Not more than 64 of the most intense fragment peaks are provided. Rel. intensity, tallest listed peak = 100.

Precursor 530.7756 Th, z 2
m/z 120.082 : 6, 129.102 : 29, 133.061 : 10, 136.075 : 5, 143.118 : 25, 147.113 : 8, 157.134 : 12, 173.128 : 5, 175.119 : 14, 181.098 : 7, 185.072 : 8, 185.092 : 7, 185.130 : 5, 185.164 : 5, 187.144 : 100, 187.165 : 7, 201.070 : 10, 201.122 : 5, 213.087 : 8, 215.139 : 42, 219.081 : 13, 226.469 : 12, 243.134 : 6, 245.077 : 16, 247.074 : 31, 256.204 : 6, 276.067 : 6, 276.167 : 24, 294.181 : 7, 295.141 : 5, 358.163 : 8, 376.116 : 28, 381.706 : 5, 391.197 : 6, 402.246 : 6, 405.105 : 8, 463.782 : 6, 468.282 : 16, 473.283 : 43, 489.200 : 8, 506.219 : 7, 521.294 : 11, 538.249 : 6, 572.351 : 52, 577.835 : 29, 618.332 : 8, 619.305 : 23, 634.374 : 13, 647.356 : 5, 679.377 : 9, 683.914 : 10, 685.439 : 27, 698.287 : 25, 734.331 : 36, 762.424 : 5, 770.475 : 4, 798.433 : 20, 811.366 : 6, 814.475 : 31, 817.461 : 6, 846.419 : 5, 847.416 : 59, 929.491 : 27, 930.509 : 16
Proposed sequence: MDELVANLR (prob. 0.99)
Modified residues: none; Elemental formula: C44H77N13O15S; Precursor mass error: -1.5 ppm; Explained intensity: 26%; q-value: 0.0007; Measured neutral mass: 1059.537 Da
Fragment ions:
ion	m/z
y1 +R	175.119
y3 +NL	402.246
y4 +A	473.283
y5 +V	572.351
y6 +L	685.439
y7 +E	814.475
b2 +MD	247.074
b3 +E	376.116
b4 +L	489.200
a2	219.081
int(DEL)	358.163

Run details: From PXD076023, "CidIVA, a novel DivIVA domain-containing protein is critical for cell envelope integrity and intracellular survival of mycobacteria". Sample details: organism: Mycobacterium smegmatis; material: cell lysate immunoprecipitate; treatment: anti-FLAG pull-down; time: 12 h growth. The protease here was trypsin. The instrument was orbitrap, and the fragmentation method was HCD.